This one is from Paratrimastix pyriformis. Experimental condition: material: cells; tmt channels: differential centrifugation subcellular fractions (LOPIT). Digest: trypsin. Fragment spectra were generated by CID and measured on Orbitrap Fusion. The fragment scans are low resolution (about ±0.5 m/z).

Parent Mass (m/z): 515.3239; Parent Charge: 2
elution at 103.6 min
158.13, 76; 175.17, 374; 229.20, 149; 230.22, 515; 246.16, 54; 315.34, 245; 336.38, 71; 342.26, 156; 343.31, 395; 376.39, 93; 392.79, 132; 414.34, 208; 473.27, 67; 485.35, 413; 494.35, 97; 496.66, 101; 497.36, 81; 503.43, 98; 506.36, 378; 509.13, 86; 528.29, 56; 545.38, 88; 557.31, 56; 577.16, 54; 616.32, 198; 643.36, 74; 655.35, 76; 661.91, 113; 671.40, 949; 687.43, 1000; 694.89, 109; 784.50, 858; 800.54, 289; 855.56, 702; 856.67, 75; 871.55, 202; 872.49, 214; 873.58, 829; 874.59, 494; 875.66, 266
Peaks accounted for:
- y1, 175.17
- y2, 246.16
- y4, 545.38
- y5, 616.32
- y6, 687.43
- b1, 343.31
- b2, 414.34
- b3, 485.35
- b4, 671.40
- b5, 784.50
- b6, 855.56
- y1-NH3, 158.13
- y2-NH3, 229.20
- y3-NH3, 342.26
- y4-NH3, 528.29
- a1, 315.34
- a4, 643.36
- precursor-H2O^2, 506.36
- b6+i, 856.67
Proposed peptides:
#1 (+229.16)-LAAWIAR	0.70
#2 (+229.16)-IAAWLAR	0.30